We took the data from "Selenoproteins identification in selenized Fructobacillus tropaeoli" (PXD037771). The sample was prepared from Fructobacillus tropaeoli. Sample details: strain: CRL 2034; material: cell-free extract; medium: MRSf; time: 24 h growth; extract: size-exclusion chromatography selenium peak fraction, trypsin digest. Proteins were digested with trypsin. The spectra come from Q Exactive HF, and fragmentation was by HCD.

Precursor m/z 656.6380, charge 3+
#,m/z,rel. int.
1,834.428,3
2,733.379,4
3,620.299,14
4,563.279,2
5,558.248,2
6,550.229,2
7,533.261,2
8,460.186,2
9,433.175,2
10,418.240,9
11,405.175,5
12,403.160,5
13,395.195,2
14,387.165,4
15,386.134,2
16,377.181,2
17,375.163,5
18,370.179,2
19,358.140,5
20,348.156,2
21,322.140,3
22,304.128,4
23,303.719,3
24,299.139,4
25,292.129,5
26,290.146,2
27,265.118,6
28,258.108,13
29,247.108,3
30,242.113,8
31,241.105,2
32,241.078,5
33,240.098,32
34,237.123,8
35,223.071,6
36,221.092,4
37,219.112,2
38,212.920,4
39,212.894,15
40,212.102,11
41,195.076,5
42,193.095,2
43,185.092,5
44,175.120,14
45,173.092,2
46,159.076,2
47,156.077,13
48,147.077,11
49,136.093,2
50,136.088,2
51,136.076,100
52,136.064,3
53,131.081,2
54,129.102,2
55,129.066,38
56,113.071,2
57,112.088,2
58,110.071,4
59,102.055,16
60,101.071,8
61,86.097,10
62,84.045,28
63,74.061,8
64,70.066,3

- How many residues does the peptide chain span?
  It has 16 residues.

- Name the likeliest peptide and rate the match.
  * EQYGTTYYQTISDKDR	confident

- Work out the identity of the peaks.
  175.120 y1+ +R | 290.146 y2+ +D | 418.240 y3+ +K | 533.261 y4+ +D | 620.299 y5+ +S | 733.379 y6+ +I | 834.428 y7+ +T | 563.279 y9++ +YQ | 258.108 b2+ +EQ | 240.098 b2-H2O+ | 241.078 b2-NH3+ | 403.160 b3-H2O+ | 460.186 b4-H2O+ | 102.055 a1+ | 131.081 int(GT-CO) | 159.076 int(GT) | 193.095 int(YG-CO) | 221.092 int(YG) | 237.123 int(TY-CO) | 247.108 int(TY-H2O) | 265.118 int(TY) | 292.129 int(QY) | 304.128 int(YGT-H2O) | 322.140 int(YGT) | 74.061 T immonium | 84.045 E-H2O immonium | 86.097 L/I immonium | 101.071 Q immonium | 112.088 R-NH3 immonium | 136.076 Y immonium